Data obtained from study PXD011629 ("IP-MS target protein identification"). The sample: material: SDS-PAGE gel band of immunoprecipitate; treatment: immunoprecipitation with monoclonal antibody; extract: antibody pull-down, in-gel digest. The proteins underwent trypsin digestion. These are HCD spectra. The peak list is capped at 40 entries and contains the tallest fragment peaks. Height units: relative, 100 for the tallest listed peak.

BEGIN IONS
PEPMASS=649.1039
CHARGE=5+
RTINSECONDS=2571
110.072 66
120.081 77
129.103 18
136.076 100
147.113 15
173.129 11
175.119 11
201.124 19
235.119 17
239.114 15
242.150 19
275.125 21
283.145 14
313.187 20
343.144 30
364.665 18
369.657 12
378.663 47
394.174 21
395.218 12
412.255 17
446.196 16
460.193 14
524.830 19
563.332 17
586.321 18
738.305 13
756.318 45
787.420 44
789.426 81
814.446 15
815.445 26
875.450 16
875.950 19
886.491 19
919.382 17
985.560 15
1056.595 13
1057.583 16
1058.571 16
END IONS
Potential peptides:
1) HHHTDGAYFGTGFPHM[+15.9949]LFM[+15.9949]VHPEYRPK - 90%
Molecular formula: C149H205N41O38S2
Monoisotopic mass: 3240.4811 Da
Precursor error: +0.6 ppm
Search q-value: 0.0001
Observed mass: 3240.483 Da
Stretches of unproven order: H3-G6, F9-H21, P22-E23, Y24-P26
What each peak is: immonium H (110.072), immonium F (120.081), y1-H2O (129.103), immonium Y (136.076), y1 (147.113), internal-PH (235.119), internal-HT (239.114), b2 (275.125), b6++ (343.144), b7-H2O++ (369.657), b7++ (378.663), b3-H2O (394.174), y6++ (395.218), b8++ (460.193), y4 (563.332), b7-H2O (738.305), b7 (756.318), y6 (789.426), b8 (919.382)
Likely interfering peptide: AAVAVVPLVSEDK/2 at m/z 649.37, with b3 (242.150), b4 (313.187), b5 (412.255), y7 (787.420), y8 (886.491), y9 (985.560), y10 (1056.595)